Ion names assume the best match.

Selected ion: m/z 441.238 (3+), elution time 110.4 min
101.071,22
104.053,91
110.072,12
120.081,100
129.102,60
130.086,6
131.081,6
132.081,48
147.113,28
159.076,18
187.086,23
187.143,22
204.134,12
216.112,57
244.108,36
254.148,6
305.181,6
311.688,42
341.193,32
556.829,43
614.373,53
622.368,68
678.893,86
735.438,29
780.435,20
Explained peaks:
m/z 147.113: y1 +K
m/z 204.134: y2 +G
m/z 341.193: y3 +H
m/z 622.368: y6 +PAI
m/z 311.688: y6++
m/z 780.435: y8 +SA
m/z 244.108: b2 +GW
m/z 129.102: y1-H2O
m/z 130.086: y1-NH3
m/z 216.112: a2
m/z 101.071: immonium Q
m/z 110.072: immonium H
Matches:
1. GWQGLSAPAIHGK	99%
PTMs: none | Matched intensity: 43% | Bond coverage: 6 of 12 | From protein: glutaryl-CoA dehydrogenase (ETF) (gcdH, Q88RH2) | Protein positions: 199-211 | Measured neutral mass: 1320.692 Da

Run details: The sample was sourced from Pseudomonas putida KT2440. The sample: strain: PaW85 (KT2440 isogenic); material: whole cells; genotype: truA deletion; medium: M9 glucose + casamino acids; time: mid-log phase. The proteins had been digested by trypsin. Data were collected on LTQ Orbitrap XL.